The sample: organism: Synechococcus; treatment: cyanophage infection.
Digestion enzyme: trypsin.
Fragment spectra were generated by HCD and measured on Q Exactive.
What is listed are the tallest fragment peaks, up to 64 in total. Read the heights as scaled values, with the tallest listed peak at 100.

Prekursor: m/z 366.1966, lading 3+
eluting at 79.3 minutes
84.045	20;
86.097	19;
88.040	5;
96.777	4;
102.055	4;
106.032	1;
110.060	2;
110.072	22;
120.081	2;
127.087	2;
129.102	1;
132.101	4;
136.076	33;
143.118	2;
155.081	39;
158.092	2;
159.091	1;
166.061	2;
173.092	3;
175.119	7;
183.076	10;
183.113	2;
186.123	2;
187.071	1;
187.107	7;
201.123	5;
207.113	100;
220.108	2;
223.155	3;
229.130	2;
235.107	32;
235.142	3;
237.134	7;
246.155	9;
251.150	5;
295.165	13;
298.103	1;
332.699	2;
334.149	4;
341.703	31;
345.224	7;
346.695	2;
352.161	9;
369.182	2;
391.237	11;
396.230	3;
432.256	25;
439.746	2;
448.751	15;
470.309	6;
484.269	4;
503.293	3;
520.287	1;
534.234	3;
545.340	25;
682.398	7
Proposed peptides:
1. EADVHLSVAR (secure, 99%)
Mods: none; Intensity explained: 45%; Cleavages seen: 9 of 9; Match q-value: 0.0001; Residues the ladder does not order: none
Annotated peaks: y1 (175.119) | y2 (246.155) | y3 (345.224) | y4 (432.256) | y5 (545.340) | y6 (682.398) | y6(2+) (341.703) | y7(2+) (391.237) | y8(2+) (448.751) | y9(2+) (484.269) | y1-NH3 (158.092) | y2-NH3 (229.130) | y6-H2O(2+) (332.699) | y8-H2O(2+) (439.746) | b2-H2O (183.076) | b3-H2O (298.103) | b5-H2O (534.234) | a1 (102.055) | a2 (173.092) | DVH internal (352.161) | imm. E-H2O (84.045) | imm. L/I (86.097) | imm. D (88.040) | imm. H (110.072)